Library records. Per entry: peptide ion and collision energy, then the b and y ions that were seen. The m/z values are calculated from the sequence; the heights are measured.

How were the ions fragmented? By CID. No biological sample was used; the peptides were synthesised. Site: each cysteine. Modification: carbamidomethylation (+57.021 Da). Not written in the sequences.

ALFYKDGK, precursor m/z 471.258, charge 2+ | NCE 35
peak(738.382, 100) = b(6)
peak(379.198, 92) = y(6)^2
peak(757.388, 77) = y(6)
peak(204.134, 67) = y(2)
peak(610.320, 37) = y(5)
peak(435.740, 18) = y(7)^2
peak(185.128, 16) = b(2)
peak(447.256, 10) = y(4)
peak(332.197, 8) = b(3)
peak(319.161, 5) = y(3)
peak(623.355, 3) = b(5)
peak(398.205, 2) = b(7)^2
peak(495.260, 2) = b(4)
peak(795.404, 2) = b(7)

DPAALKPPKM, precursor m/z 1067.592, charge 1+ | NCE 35
peak(952.565, 100) = y(9)
peak(472.259, 25) = y(4)
peak(468.245, 20) = b(5)
peak(355.161, 6) = b(4)
peak(596.340, 6) = b(6)
peak(918.541, 5) = b(9)
peak(600.354, 4) = y(5)
peak(693.393, 2) = b(7)
peak(784.475, 2) = y(7)
peak(855.512, 2) = y(8)
peak(713.438, 1) = y(6)

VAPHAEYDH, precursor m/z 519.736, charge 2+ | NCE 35
peak(434.683, 100) = y(7)^2
peak(868.358, 6) = y(7)
peak(634.247, 5) = y(5)
peak(386.156, 4) = y(6)^2
peak(470.201, 3) = y(8)^2
peak(883.394, 3) = b(8)
peak(442.201, 2) = b(8)^2
peak(771.306, 2) = y(6)
peak(476.262, 1) = b(5)
peak(563.210, 1) = y(4)

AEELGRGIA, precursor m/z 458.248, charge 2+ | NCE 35
peak(413.725, 100) = b(8)^2
peak(715.410, 41) = y(7)
peak(473.283, 38) = y(5)
peak(201.087, 28) = b(2)
peak(443.214, 21) = b(4)
peak(586.367, 21) = y(6)
peak(330.130, 16) = b(3)
peak(826.442, 11) = b(8)
peak(358.208, 7) = y(7)^2
peak(656.336, 7) = b(6)
peak(422.730, 5) = y(8)^2
peak(713.358, 5) = b(7)
peak(416.262, 4) = y(4)
peak(357.182, 3) = b(7)^2
peak(260.160, 1) = y(3)

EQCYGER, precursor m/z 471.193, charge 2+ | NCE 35
peak(361.183, 100) = y(3)
peak(524.246, 44) = y(4)
peak(342.642, 31) = y(5)^2
peak(684.277, 31) = y(5)
peak(175.119, 25) = y(1)
peak(304.162, 9) = y(2)
peak(258.108, 6) = b(2)
peak(767.266, 6) = b(6)
peak(406.671, 3) = y(6)^2
peak(418.139, 3) = b(3)
peak(581.202, 3) = b(4)

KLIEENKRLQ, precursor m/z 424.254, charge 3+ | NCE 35
peak(458.746, 100) = y(7)^2
peak(571.830, 100) = y(9)^2
peak(394.225, 50) = y(6)^2
peak(562.843, 50) = b(9)^2

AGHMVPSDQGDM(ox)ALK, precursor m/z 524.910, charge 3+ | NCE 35
peak(650.318, 100) = y(6)
peak(713.808, 92) = b(14)^2
peak(462.206, 71) = b(9)^2
peak(539.248, 69) = y(10)^2
peak(496.234, 68) = b(5)
peak(398.176, 39) = b(8)^2
peak(389.692, 34) = y(7)^2
peak(447.205, 20) = y(8)^2
peak(490.716, 20) = b(10)^2
peak(778.376, 20) = y(7)
peak(795.345, 20) = b(8)
peak(593.286, 19) = b(6)
peak(680.318, 15) = b(7)
peak(657.266, 13) = b(13)^2
peak(478.269, 7) = y(4)
peak(297.152, 6) = y(5)^2
peak(331.234, 6) = y(3)
peak(340.663, 6) = b(7)^2
peak(397.165, 6) = b(4)
peak(621.748, 6) = b(12)^2
peak(325.663, 5) = y(6)^2
peak(722.832, 5) = y(13)^2
peak(260.197, 4) = y(2)
peak(588.782, 4) = y(11)^2
peak(893.403, 4) = y(8)
peak(980.425, 2) = b(10)
peak(548.230, 1) = b(11)^2
peak(923.404, 1) = b(9)

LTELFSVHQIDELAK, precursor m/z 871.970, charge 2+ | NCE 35
peak(953.505, 100) = y(8)
peak(1139.605, 77) = y(10)
peak(1286.674, 39) = y(11)
peak(1283.663, 37) = b(11)
peak(1052.573, 29) = y(9)
peak(816.446, 28) = y(7)
peak(700.383, 27) = y(12)^2
peak(460.277, 24) = y(4)
peak(927.493, 17) = b(8)
peak(1168.636, 17) = b(10)
peak(688.388, 16) = y(6)
peak(764.904, 16) = y(13)^2
peak(1596.827, 16) = b(14)
peak(1525.790, 15) = b(13)
peak(575.304, 14) = y(5)
peak(1412.706, 14) = b(12)
peak(815.428, 13) = y(14)^2
peak(1055.552, 13) = b(9)
peak(643.841, 11) = y(11)^2
peak(344.182, 10) = b(3)
peak(642.335, 8) = b(11)^2
peak(331.234, 7) = y(3)
peak(457.266, 6) = b(4)
peak(691.366, 6) = b(6)
peak(763.398, 5) = b(13)^2
peak(790.435, 5) = b(7)
peak(1399.758, 5) = y(12)
peak(526.790, 4) = y(9)^2
peak(604.334, 4) = b(5)
peak(706.856, 4) = b(12)^2
peak(570.306, 3) = y(10)^2
peak(477.256, 2) = y(8)^2
peak(584.822, 2) = b(10)^2
peak(1528.801, 2) = y(13)
peak(528.280, 1) = b(9)^2

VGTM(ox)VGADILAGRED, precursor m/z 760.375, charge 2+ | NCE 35
peak(693.856, 100) = b(14)^2
peak(1016.501, 31) = y(10)
peak(476.210, 22) = y(4)
peak(547.247, 22) = y(5)
peak(660.331, 20) = y(6)
peak(629.335, 10) = b(13)^2
peak(888.442, 10) = y(8)
peak(973.502, 10) = b(10)
peak(682.330, 9) = y(13)^2
peak(773.415, 9) = y(7)
peak(1044.539, 8) = b(11)
peak(1115.569, 8) = y(11)
peak(710.840, 7) = y(14)^2
peak(860.418, 6) = b(9)
peak(504.249, 5) = b(5)
peak(747.334, 5) = b(8)
peak(959.479, 5) = y(9)
peak(405.180, 4) = b(4)
peak(631.806, 4) = y(12)^2
peak(632.307, 3) = b(7)
peak(1257.662, 3) = b(13)
peak(387.211, 2) = y(7)^2
peak(419.188, 2) = y(3)
peak(508.754, 1) = y(10)^2
peak(558.288, 1) = y(11)^2
peak(561.270, 1) = b(6)
peak(1101.561, 1) = b(12)
peak(1262.604, 1) = y(12)

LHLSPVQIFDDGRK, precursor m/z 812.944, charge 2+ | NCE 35
peak(1261.654, 100) = y(11)
peak(1174.621, 98) = y(10)
peak(687.872, 73) = y(12)^2
peak(1374.738, 67) = y(12)
peak(364.234, 58) = b(3)
peak(251.150, 43) = b(2)
peak(756.402, 43) = y(13)^2
peak(739.891, 38) = b(13)^2
peak(1150.625, 38) = b(10)
peak(475.262, 35) = y(4)
peak(1265.652, 35) = b(11)
peak(360.235, 32) = y(3)
peak(451.266, 30) = b(4)
peak(737.358, 27) = y(6)
peak(775.446, 20) = b(7)
peak(888.530, 20) = b(8)
peak(587.814, 18) = y(10)^2
peak(850.442, 18) = y(7)
peak(978.500, 15) = y(8)
peak(590.289, 12) = y(5)
peak(631.330, 10) = y(11)^2
peak(1035.599, 10) = b(9)
peak(539.288, 8) = y(9)^2
peak(633.330, 8) = b(11)^2
peak(647.388, 8) = b(6)
peak(1077.569, 8) = y(9)
peak(1478.775, 5) = b(13)
peak(303.214, 2) = y(2)
peak(425.725, 2) = y(7)^2
peak(518.303, 2) = b(9)^2
peak(548.319, 2) = b(5)
peak(575.816, 2) = b(10)^2

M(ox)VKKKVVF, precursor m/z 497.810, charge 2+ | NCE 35
peak(415.270, 100) = b(7)^2
peak(424.292, 10) = y(7)^2
peak(730.464, 10) = b(6)
peak(265.155, 8) = y(2)
peak(375.206, 8) = b(3)
peak(365.736, 7) = b(6)^2
peak(748.508, 7) = y(6)
peak(620.413, 5) = y(5)
peak(631.396, 4) = b(5)
peak(247.111, 3) = b(2)
peak(166.086, 2) = y(1)
peak(316.202, 2) = b(5)^2
peak(829.533, 2) = b(7)
peak(492.318, 1) = y(4)
peak(503.301, 1) = b(4)